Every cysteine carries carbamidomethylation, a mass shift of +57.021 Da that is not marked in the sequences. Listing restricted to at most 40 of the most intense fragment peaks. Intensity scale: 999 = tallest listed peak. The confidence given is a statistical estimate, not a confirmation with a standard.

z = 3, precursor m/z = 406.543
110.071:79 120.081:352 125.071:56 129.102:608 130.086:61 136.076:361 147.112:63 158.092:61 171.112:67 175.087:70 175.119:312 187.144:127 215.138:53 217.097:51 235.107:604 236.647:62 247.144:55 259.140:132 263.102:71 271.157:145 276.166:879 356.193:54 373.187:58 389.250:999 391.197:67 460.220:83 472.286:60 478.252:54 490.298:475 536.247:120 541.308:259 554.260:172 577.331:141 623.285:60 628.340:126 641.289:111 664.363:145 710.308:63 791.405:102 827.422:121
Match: DFKYSSTLTR
Confidence: 0.99
Modified residues: none
Elemental formula: C54H84N14O18
Monoisotopic mass: 1216.6088 Da
Matched intensity: 74%
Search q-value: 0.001
Measured neutral mass: 1216.607 Da
Stretches of unproven order: D1-F2
Explained peaks:
mz,ion
389.25,y3
276.17,y2
235.11,a2
490.30,y4
136.08,Imm-Y
120.08,Imm-F
175.12,y1
554.26,b4
664.36,y6
577.33,y5
259.14,y2-NH3
187.14,internal TL-CO
827.42,y7
536.25,b4-H2O
641.29,b5
263.10,b2
391.20,b3
710.31,b6-H2O
236.65,y4-H2O 2+
158.09,y1-NH3
472.29,y4-H2O
623.29,b5-H2O
373.19,b3-H2O
215.14,internal TL

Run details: The sample: run type: standard; material: synthetic tryptic peptide pool. The instrument in this experiment was Orbitrap Fusion ETD; ions were fragmented by HCD. No biological sample was used; the peptides were synthesised.